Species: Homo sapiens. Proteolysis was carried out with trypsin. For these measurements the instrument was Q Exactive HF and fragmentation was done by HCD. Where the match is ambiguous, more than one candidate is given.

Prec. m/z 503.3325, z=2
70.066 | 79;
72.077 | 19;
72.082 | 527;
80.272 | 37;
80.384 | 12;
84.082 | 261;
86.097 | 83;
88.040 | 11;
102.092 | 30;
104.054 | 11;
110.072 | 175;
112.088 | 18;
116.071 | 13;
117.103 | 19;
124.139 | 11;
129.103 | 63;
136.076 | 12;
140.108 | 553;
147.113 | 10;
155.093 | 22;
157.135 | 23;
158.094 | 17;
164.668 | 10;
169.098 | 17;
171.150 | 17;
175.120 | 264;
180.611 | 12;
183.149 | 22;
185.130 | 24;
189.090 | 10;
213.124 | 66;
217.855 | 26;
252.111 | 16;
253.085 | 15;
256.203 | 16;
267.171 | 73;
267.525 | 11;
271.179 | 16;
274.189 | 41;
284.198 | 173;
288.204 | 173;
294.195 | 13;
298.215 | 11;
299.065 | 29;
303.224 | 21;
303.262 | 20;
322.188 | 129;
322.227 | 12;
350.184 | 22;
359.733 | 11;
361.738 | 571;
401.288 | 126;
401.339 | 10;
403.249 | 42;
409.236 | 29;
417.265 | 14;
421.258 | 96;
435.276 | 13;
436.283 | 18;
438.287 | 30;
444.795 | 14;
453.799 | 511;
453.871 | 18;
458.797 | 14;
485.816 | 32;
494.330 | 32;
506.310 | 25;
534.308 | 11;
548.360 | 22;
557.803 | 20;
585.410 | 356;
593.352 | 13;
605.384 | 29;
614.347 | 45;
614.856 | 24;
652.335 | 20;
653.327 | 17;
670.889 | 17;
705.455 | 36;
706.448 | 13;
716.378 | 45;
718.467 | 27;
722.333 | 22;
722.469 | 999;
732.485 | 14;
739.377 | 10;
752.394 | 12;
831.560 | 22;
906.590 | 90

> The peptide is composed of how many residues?
A total of 8 residues.

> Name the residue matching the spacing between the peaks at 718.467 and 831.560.
With a residue mass of 113.084, leucine or isoleucine (L/I) matches the gap of 113.093.

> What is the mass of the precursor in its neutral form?
Mass (neutral) 1004.650 Da, computed as (m/z − 1.00728) × 2.

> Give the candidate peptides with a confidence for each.
ALVHK[Propionyl]LLR
Match probability: 90%

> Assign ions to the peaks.
- 722.469: y5
- 361.738: y5^2
- 72.082: imm(V)
- 585.410: y4
- 175.120: y1
- 110.072: imm(H)
- 284.198: b3
- 288.204: y2
- 322.188: int. HK[Propionyl]
- 401.288: y3
- 421.258: b4
- 86.097: imm(L/I)
- 403.249: b4-H2O
- 494.330: prec-H2O^2
- 605.384: b5
- 718.467: b6
- 185.130: b2
- 157.135: a2
- 831.560: b7
- 548.360: int. HK[Propionyl]LL
- 112.088: imm(R-NH3)
- 158.094: y1-NH3
- 271.179: y2-NH3
- 256.203: a3
- 294.195: int. HK[Propionyl]-CO
- 435.276: int. HK[Propionyl]L
- 359.733: b6^2
- 298.215: int. K[Propionyl]L

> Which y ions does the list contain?
y1, y2, y3, y4 and y5.

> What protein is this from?
Complex I intermediate-associated protein 30, mitochondrial (NDUFAF1, Q9Y375), residues 2 to 9.

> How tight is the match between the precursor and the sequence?
That is an error of +1.0 ppm, since the calculated m/z is 503.3320.

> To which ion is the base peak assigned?
The ion y5 accounts for m/z 722.469: the last 5 residues (HKLLR), charge 1+.